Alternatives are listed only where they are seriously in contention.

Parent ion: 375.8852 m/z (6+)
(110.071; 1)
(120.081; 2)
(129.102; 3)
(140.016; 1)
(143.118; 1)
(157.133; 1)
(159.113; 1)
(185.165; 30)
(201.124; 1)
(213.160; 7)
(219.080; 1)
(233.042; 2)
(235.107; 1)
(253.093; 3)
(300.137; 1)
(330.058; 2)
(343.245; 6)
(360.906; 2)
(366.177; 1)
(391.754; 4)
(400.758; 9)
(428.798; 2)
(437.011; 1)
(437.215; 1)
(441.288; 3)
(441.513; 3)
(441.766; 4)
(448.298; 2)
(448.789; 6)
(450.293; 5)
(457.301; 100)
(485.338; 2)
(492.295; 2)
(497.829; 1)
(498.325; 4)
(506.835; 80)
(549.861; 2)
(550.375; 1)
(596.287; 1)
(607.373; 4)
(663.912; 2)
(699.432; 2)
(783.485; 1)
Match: MSVGIDHLALDEIKKRGIRV [probable, 90%]
Modified residues: none
Elemental formula: C98H172N30O28S
Calculated monoisotopic mass: 2249.2678 Da
Mass error: -0.1 ppm
Share of listed intensity explained: 6%
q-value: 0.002
Protein's organism: Homo sapiens
Measured neutral mass: 2249.268 Da
Order not shown by the fragments: M1-S2, V3-L8, K14-V20
Fragment ions: 110.071 is imm(H); 219.080 is b2; 300.137 is b3-H2O; 428.798 is y7++; 485.338 is y8++; 549.861 is y9++; 607.373 is y10++; 663.912 is y11++; 699.432 is y12++

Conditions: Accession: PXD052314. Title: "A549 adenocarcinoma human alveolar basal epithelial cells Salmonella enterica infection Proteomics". Species in the dataset: Escherichia coli and Homo sapiens. Sample conditions: strain: A549; material: cells. The peptides under study were measured in the absence of a protease digestion step. Precursors were fragmented using HCD; instrument: Orbitrap Exploris 480.